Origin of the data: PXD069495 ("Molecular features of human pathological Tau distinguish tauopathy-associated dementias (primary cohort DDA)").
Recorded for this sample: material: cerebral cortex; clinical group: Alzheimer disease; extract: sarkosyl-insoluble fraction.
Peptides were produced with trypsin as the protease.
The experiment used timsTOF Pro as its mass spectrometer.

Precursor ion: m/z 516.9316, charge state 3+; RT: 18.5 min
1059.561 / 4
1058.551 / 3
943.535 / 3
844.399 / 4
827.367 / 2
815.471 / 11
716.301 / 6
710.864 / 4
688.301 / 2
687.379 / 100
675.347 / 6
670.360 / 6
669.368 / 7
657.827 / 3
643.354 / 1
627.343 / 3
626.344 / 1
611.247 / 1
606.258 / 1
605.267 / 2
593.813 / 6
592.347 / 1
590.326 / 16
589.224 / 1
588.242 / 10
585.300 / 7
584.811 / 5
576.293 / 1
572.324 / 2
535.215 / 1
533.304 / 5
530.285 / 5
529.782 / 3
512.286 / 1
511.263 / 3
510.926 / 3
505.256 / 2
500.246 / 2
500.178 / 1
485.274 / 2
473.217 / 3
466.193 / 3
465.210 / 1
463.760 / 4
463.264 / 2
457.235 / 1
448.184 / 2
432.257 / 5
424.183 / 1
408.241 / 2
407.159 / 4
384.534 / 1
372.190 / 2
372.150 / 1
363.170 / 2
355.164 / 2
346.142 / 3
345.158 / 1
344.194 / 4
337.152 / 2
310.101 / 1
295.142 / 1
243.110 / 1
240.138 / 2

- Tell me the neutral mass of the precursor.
  (m/z − 1.00728) × 3 = 1547.773 Da.

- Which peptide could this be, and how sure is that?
  QAYQDQKPGTSGLR (0.99)

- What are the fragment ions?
  344.194,y7^2
345.158,b3-18
346.142,b3-17
363.170,b3
372.150,QDQ internal
372.190,DQK internal
407.159,YQD internal
408.241,y8^2
432.257,y4
463.264,y9-18^2
463.760,y9-17^2
473.217,b4-18
500.246,QDQK internal
510.926,precursor-18^3
511.263,precursor-17^3
529.782,y10^2
533.304,y5
535.215,YQDQ internal
572.324,y6-18
584.811,y11-18^2
585.300,y11-17^2
588.242,b5-18
589.224,b5-17
590.326,y6
593.813,y11^2
606.258,b5
669.368,y7-18
670.360,y7-17
675.347,y12^2
687.379,y7
710.864,y13^2
716.301,b6-18
815.471,y8
844.399,b7-18
943.535,y9
1058.551,y10
1059.561,y10 13C

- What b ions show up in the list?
  b3 and b5.

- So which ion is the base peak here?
  Ion y7 is the peak at m/z 687.379: the last 7 residues (PGTSGLR), charge 1+.

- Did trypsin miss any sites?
  It has none.

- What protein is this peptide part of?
  Phosphoglucomutase-1 (PGM1, P36871), residues 10 to 23.